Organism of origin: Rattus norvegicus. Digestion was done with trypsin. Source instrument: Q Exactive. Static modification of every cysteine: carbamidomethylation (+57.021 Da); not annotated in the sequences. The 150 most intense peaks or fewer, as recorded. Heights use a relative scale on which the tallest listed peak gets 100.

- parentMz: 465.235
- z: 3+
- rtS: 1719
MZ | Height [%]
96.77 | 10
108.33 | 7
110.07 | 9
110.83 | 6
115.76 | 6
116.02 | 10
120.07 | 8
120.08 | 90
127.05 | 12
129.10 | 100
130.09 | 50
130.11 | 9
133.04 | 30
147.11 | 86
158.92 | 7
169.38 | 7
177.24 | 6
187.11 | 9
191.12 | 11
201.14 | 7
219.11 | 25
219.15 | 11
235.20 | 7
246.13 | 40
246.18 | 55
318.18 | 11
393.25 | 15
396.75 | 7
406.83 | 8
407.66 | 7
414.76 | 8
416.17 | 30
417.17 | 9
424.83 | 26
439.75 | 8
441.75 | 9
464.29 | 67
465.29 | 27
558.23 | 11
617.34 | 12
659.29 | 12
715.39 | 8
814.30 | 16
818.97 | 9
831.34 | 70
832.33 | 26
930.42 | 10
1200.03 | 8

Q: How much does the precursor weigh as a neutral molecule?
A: 1392.683 Da, the result of (m/z minus 1.00728) times 3.

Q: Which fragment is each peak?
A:
120.08  F immonium
129.10  y1-H2O
130.09  y1-NH3
130.11  y1-H2O 13C
133.04  a1
147.11  y1
191.12  internal AF-CO
219.11  internal AF
246.13  a2
246.18  y2
318.18  internal VAF
393.25  y3
407.66  b8-NH3++
416.17  b8++
617.34  y12++
659.29  b6
814.30  b8-NH3
831.34  b8
930.42  b9

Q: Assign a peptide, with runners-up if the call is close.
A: CLRDGGGDVAFVK (confidence 0.99)

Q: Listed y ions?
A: y1, y2, y3 and y12.

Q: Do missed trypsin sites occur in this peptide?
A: 1 (after R3).

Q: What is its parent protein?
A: Serotransferrin (Tf, P12346), residues 213 to 225 (other genes whose proteins hold it: 1).